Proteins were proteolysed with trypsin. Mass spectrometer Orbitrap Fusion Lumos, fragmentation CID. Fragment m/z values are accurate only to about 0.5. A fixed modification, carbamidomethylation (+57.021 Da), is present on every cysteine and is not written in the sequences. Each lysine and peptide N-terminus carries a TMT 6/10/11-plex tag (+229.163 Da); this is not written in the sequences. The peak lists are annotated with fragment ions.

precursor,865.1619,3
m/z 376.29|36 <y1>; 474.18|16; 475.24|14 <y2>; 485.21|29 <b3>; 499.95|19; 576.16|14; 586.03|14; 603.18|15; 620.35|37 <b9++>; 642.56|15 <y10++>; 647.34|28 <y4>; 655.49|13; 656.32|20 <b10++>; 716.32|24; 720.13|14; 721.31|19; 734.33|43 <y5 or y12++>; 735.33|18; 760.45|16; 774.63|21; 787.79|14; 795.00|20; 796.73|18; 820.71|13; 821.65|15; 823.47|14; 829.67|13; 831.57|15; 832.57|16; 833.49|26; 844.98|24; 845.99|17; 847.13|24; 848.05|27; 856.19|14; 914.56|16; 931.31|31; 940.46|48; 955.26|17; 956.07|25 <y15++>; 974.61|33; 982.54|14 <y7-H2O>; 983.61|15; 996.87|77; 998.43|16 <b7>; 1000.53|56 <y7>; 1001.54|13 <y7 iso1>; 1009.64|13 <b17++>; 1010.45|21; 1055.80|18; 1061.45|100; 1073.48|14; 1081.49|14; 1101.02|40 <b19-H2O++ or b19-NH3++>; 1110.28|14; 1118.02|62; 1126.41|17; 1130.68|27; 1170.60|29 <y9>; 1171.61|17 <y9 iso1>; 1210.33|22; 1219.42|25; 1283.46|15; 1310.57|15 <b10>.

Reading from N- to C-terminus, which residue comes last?
It is lysine (K).

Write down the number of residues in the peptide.
It contains 20 residues.

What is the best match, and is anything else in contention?
1. ALAPTWEQLALGLEHSATVK (prob. 99%)

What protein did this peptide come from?
Thioredoxin domain-containing protein 5 (A0A8D1RMH6), residues 240 to 259 (other genes whose proteins hold it: 13).

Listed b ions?
b3, b7, b9, b10 and b17.

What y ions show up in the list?
y1, y2, y4, y7, y9, y10 and y15.